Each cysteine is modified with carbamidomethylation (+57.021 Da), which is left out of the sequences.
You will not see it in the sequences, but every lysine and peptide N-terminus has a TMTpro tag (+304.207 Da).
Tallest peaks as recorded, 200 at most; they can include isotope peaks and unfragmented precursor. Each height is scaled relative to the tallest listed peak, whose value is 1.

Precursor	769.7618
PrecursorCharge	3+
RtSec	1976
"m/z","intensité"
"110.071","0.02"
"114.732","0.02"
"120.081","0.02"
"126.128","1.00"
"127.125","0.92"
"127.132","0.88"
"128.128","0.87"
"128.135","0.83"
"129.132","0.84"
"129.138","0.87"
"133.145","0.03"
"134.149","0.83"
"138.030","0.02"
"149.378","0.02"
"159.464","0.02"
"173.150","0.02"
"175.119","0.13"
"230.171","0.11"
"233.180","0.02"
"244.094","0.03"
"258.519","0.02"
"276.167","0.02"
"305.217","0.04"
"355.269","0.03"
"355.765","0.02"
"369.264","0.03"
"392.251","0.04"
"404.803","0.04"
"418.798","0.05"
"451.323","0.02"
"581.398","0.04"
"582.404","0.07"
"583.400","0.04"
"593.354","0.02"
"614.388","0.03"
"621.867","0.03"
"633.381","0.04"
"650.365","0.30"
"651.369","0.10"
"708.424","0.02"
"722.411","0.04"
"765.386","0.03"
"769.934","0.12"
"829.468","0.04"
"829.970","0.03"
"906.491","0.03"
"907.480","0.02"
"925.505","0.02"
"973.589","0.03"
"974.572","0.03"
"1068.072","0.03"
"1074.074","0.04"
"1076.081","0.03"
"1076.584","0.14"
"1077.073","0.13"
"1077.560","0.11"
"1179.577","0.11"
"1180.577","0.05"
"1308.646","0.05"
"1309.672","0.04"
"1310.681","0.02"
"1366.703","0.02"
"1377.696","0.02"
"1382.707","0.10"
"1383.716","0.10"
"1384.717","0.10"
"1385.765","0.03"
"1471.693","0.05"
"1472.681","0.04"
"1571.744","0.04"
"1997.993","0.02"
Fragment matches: y1 (175.119), y2 (276.167), y5 (650.365), y6 (765.386), y11 (1179.577), y13 (1471.693), b1++ (369.264), b2++ (418.798), b5++ (593.354), b6++ (621.867), b8++ (722.411), b10++ (829.468), internal EGG (244.094), F immonium (120.081), whole tag (305.217), reporter (126.128), reporter (127.125), reporter (127.132), reporter (128.128), reporter (128.135), reporter (129.132), reporter (129.138), reporter (133.145), reporter (134.149), y5 iso1 (651.369), b10++ iso1 (829.970), y11 iso1 (1180.577)
Ranking:
  KVYEGGSNVDQFVTR [0.99]
Calculated monoisotopic mass: 2306.2516 Da; Explained intensity: 80%; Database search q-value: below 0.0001; Source protein: N-terminal EF-hand calcium-binding protein 2 (Necab2, Q91ZP9); Residues whose order the peaks leave open: Y3-E4, S7-N8, Q11-V13

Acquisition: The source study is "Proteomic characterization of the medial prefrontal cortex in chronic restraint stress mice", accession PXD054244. Biological source: Mus musculus. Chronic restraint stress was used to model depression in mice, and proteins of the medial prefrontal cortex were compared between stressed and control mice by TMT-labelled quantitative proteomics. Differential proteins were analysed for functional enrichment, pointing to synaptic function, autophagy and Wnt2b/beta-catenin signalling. Sample details: material: medial prefrontal cortex. Digestion enzyme: trypsin. Instrument = Orbitrap Fusion Lumos.